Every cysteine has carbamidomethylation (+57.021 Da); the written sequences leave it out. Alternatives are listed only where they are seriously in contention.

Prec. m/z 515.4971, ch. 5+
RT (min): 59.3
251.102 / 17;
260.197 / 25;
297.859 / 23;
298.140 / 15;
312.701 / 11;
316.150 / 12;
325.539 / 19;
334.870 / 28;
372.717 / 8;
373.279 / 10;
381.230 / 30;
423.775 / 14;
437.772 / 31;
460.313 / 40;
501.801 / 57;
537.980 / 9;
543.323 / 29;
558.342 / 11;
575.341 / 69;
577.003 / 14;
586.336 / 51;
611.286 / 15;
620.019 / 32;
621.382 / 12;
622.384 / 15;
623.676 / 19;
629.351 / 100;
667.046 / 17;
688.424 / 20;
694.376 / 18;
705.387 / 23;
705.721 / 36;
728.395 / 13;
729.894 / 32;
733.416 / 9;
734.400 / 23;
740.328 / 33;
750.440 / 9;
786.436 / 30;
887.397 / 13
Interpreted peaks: y2 at 260.197; internal-LDS-H2O at 298.140; b5++ at 312.701; internal-LDS at 316.150; b8+++ at 334.870; b6-NH3++ at 372.717; y3 at 373.279; b6++ at 381.230; b7++ at 437.772; y4 at 460.313; b8++ at 501.801; b14+++ at 543.323; b9++ at 558.342; y5 at 575.341; b15+++ at 586.336; b16+++ at 629.351; b17+++ at 667.046; y6 at 688.424; y12++ at 694.376; b18+++ at 705.387; b18+++ isotope at 705.721; y13++ at 729.894; b19+++ at 734.400; y14++ at 786.436
Candidate: RITPRHLQLAIRGDEELDSLIK
Confidence in the match: firm, 99%
Calculated mass: 2572.4449 Da
Error: +1.6 ppm
Cleavages seen: 13 of 21
Measured neutral mass: 2572.449 Da
Order not shown by the fragments: R1-R5, I11-D14, I21-K22

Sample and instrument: Organism of origin: Homo sapiens. Recorded for this sample: strain: U2OS; treatment: hydroxyurea; time: 24 h; extract: His10-SUMO-2 conjugate purification (denaturing). The digestion used trypsin. Frag. method: HCD.